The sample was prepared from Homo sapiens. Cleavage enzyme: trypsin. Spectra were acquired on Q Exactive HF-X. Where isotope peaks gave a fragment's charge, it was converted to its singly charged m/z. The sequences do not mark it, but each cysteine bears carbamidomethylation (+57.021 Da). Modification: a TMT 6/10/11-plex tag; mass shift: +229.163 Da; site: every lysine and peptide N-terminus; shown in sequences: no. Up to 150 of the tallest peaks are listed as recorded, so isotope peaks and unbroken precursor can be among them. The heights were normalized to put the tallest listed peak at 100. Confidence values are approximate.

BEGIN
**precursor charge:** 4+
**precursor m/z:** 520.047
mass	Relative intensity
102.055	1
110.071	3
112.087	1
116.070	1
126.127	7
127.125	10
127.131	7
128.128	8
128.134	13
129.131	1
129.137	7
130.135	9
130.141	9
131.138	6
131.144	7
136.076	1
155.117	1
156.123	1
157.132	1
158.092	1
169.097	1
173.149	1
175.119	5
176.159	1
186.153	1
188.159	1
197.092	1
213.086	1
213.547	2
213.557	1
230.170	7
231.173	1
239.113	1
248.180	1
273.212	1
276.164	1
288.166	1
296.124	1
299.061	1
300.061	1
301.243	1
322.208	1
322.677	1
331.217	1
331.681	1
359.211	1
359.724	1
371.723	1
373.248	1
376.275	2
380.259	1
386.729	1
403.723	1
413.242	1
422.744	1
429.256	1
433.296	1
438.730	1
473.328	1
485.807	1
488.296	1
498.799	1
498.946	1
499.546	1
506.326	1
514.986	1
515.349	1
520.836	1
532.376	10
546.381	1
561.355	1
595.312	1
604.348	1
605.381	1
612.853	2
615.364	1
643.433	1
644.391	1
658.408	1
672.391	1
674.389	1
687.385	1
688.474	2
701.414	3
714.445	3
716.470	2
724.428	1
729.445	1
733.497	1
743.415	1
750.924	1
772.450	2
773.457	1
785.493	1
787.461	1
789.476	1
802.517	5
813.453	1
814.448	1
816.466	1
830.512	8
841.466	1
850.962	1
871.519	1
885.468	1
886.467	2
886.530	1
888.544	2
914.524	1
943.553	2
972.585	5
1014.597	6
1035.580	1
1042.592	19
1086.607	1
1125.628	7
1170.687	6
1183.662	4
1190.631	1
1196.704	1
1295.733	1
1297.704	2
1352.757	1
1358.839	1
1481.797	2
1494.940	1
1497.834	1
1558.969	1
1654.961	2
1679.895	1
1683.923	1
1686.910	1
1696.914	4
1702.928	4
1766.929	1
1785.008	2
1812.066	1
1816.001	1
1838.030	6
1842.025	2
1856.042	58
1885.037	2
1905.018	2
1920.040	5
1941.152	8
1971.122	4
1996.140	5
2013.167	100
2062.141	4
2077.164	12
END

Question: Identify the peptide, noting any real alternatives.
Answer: EKNPDM(ox)VAGEKR - high, 99%

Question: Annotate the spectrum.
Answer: 175.119 = y1, 532.376 = y2, 331.217 = y3(2+), 359.724 = y4(2+), 789.476 = y5, 888.544 = y6, 1035.580 = y7, 359.211 = b1, 716.470 = b2, 830.512 = b3, 1042.592 = b5, 595.312 = b6(2+), 158.092 = y1-NH3, 515.349 = y2-NH3, 644.391 = y3-NH3, 322.208 = y3-H2O(2+), 701.414 = y4-NH3, 772.450 = y5-NH3, 386.729 = y5-NH3(2+), 871.519 = y6-NH3, 1086.607 = y8-CH4SO, 1183.662 = y9-CH4SO, 1297.704 = y10-CH4SO, 1654.961 = y11-CH4SO, 1125.628 = b6-CH4SO, 1295.733 = b8-CH4SO, 1352.757 = b9-CH4SO, 1481.797 = b10-CH4SO, 1885.037 = b11-H2O, 688.474 = a2, 802.517 = a3, 1014.597 = a5, 2077.164 = precursor, 102.055 = Imm-E, 112.087 = Imm-R-NH3, 230.170 = whole tag, 126.127 = tag reporter, 127.125 = tag reporter, 127.131 = tag reporter, 128.128 = tag reporter, 128.134 = tag reporter, 129.131 = tag reporter, 129.137 = tag reporter, 130.135 = tag reporter, 130.141 = tag reporter, 131.138 = tag reporter, 131.144 = tag reporter, 231.173 = whole tag 13C, 773.457 = y5-NH3 13C

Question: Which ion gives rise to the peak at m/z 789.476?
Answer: The ion observed at m/z 789.476 is y5. It represents the last 5 residues (AGEKR), charge 1+.